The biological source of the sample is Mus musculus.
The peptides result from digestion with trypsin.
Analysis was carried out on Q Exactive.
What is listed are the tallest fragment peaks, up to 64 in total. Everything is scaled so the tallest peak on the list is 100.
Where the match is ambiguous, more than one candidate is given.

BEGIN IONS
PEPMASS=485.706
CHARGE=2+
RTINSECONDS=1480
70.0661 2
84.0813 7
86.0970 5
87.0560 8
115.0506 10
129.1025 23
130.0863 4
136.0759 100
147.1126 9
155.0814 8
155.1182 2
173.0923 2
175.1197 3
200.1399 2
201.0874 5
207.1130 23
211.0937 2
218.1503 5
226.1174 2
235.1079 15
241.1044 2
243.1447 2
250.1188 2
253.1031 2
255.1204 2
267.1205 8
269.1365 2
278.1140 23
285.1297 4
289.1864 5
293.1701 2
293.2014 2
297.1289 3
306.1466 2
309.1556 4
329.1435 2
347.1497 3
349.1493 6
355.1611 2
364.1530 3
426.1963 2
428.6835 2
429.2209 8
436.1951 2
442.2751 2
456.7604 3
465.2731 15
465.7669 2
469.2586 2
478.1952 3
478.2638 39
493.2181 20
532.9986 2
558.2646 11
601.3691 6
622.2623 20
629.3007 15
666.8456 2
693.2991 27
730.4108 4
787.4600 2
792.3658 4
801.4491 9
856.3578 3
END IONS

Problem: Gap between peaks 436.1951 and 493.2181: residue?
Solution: The gap equals 57.0230 and corresponds to glycine (G), which has a residue mass of 57.0215.

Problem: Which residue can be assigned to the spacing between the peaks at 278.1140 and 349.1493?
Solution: Difference 71.0353, in line with alanine (A) (residue mass 71.0371).

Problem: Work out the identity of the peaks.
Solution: 175.1197 [y1 +R], 436.1951 [y3 +M[Oxidation]N], 493.2181 [y4 +G], 622.2623 [y5 +E], 693.2991 [y6 +A], 347.1497 [y6^2], 856.3578 [y7 +Y], 428.6835 [y7^2], 115.0506 [b1 +[Carbamyl]-A], 278.1140 [b2 +Y], 349.1493 [b3 +A], 478.1952 [b4 +E], 429.2209 [y4-CH4SO], 558.2646 [y5-CH4SO], 629.3007 [y6-CH4SO], 792.3658 [y7-CH4SO], 87.0560 [a1], 250.1188 [a2], 173.0923 [int AE-CO], 201.0874 [int AE], 207.1130 [int YA-CO], 235.1079 [int YA], 364.1530 [int YAE], 136.0759 [immonium Y]

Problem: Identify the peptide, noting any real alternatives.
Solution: [Carbamyl]-AYAEGM[Oxidation]NR (confidence 0.85)

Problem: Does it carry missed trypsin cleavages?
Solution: No, none.

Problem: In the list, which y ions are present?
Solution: y1, y3, y4, y5, y6 and y7.